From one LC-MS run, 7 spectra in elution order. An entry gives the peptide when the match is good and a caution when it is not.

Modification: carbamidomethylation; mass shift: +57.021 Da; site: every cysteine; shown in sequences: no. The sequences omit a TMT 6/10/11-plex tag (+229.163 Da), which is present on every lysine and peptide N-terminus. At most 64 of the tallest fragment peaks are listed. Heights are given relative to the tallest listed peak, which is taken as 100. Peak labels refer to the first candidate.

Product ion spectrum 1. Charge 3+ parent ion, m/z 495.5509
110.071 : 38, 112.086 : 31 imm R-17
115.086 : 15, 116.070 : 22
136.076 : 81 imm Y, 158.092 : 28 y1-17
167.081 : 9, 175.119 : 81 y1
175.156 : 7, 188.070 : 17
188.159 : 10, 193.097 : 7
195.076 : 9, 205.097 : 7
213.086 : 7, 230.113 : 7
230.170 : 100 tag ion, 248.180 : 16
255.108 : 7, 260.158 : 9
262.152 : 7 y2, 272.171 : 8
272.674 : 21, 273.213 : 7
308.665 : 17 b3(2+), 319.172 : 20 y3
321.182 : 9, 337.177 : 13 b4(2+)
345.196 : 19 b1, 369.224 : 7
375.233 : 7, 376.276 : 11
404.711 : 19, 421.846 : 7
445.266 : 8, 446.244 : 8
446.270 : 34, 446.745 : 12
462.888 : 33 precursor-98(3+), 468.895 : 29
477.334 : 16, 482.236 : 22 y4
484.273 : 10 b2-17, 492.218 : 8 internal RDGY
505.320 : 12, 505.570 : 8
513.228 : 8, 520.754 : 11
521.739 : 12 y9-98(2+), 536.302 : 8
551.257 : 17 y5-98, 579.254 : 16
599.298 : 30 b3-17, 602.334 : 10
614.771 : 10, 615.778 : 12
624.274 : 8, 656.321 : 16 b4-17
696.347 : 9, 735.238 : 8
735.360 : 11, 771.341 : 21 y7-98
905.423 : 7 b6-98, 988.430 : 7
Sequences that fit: {"DRDGYS(ph)YGSR": "99%"}

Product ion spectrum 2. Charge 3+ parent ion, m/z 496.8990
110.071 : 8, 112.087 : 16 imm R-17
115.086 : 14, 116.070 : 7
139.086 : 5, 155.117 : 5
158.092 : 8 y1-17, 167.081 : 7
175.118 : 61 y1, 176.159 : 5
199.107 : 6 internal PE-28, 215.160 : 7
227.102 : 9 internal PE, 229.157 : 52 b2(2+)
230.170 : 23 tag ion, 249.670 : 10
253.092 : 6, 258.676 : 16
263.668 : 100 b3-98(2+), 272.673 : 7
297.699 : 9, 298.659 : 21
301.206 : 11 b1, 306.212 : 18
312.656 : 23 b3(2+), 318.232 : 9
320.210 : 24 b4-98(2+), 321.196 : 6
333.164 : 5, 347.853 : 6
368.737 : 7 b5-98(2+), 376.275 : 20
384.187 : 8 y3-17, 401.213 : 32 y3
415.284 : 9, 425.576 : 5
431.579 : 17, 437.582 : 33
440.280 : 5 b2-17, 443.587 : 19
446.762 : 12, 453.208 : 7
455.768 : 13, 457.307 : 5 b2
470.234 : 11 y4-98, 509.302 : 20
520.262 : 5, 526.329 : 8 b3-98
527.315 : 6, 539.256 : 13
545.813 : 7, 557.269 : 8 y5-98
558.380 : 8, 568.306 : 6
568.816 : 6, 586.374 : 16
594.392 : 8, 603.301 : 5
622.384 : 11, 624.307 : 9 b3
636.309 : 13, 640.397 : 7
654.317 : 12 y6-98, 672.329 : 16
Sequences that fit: {"ARS(ph)LPSS(ph)PER": "90%", "ARS(ph)LPS(ph)SPER": "5%"}

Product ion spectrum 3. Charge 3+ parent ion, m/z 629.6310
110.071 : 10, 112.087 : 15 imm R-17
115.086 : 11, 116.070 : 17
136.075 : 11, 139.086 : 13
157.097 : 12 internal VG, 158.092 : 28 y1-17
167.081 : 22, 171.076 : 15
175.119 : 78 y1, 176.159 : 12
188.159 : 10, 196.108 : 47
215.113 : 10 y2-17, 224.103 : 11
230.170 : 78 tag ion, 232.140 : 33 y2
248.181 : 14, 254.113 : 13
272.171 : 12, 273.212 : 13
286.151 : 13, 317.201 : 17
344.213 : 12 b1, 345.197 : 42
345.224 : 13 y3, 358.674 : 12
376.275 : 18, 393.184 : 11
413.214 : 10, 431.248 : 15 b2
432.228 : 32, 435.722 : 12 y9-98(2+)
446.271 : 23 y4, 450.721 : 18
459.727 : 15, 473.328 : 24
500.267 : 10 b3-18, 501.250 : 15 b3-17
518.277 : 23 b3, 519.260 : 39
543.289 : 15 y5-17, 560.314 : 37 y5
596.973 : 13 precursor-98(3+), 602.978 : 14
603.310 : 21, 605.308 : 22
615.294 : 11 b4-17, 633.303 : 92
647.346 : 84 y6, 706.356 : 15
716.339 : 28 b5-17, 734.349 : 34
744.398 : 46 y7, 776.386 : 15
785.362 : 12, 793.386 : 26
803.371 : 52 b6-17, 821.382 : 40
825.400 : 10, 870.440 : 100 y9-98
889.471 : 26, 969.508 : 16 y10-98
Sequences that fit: {"NSSNTSVGS(ph)PSNTIGR": "99%"}

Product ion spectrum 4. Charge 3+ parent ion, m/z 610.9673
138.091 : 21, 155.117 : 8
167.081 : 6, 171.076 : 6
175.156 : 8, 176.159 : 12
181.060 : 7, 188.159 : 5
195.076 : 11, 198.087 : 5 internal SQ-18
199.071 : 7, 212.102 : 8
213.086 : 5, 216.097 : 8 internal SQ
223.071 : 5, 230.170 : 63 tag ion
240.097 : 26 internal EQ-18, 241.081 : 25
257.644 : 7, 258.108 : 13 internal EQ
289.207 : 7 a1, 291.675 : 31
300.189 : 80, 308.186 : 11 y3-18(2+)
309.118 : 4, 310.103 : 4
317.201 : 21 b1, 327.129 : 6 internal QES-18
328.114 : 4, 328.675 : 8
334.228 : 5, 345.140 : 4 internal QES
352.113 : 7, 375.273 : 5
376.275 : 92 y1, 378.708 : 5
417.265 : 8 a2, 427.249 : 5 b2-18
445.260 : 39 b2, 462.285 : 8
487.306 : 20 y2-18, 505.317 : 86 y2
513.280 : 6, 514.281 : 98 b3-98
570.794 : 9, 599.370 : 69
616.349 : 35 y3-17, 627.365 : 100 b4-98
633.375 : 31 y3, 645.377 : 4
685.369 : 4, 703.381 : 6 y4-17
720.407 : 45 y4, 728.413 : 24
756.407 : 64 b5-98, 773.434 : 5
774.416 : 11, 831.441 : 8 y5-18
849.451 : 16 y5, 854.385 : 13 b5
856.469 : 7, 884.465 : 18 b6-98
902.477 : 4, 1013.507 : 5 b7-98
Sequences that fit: {"SQS(ph)IEQESQEK": "99%"}

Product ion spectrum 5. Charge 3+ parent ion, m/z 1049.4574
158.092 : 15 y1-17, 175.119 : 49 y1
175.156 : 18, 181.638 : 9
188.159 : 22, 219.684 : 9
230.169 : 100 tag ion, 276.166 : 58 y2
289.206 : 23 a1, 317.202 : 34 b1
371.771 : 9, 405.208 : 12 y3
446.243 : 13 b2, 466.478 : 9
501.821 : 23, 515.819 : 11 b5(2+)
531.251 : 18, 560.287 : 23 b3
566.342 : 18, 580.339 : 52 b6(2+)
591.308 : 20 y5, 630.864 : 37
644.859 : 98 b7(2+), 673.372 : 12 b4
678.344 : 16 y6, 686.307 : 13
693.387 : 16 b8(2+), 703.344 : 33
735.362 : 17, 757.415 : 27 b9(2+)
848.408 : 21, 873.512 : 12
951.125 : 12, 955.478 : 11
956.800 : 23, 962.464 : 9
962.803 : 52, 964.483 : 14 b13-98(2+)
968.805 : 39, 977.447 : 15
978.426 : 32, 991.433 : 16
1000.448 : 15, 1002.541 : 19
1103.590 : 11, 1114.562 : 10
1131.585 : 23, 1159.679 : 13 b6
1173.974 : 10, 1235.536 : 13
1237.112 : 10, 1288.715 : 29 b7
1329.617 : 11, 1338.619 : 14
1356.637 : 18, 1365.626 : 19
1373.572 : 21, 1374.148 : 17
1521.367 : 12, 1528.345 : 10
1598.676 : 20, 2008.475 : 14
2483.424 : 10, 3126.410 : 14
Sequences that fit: {"SENLKEEPQSS(ph)EEES(ph)M(ox)SSVETR": "55%", "SENLKEEPQS(ph)SEEES(ph)M(ox)SSVETR": "40%"}

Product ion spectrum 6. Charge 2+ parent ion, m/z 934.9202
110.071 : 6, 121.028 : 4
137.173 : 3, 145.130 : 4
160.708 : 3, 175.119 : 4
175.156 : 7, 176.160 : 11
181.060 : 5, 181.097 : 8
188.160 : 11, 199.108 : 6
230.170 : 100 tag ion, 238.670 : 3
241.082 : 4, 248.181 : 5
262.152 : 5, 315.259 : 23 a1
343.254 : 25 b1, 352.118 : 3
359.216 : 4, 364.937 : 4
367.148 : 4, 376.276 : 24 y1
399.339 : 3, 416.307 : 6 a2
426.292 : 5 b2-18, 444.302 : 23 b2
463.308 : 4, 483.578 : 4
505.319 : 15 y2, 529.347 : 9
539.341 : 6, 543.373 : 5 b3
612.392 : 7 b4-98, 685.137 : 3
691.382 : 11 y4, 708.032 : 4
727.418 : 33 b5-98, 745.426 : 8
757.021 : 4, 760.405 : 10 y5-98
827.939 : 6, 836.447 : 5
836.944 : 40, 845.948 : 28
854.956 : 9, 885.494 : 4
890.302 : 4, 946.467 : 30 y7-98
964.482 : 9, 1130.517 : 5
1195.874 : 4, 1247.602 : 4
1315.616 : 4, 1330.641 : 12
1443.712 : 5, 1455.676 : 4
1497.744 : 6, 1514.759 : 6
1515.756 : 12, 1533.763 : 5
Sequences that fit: {"LTVS(ph)DGES(ph)GEEK": "98%"}

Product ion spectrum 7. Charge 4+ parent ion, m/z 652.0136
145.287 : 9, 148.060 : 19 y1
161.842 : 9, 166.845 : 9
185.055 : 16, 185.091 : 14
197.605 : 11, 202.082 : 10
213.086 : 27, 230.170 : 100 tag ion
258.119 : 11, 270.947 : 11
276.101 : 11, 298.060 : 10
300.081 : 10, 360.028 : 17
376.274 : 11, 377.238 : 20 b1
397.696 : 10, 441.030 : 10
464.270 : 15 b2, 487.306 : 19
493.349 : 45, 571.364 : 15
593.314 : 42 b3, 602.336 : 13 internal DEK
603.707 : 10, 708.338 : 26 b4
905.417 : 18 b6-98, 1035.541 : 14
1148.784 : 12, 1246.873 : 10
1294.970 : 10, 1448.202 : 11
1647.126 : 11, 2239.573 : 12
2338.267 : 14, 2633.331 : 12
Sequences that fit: {"FSEDS(ph)QDS(ph)DDEKMPDLE": "90%"}

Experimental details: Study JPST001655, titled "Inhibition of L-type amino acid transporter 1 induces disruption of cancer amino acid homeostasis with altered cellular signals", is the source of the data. Organism: Homo sapiens. Phosphoproteomics of three human biliary tract cancer cell lines treated briefly with the LAT1 inhibitor JPH203 versus untreated controls. Cells were treated for 15 or 30 minutes to find immediate phosphorylation signaling changes. Proteins were proteolysed with trypsin. The instrument was Q Exactive.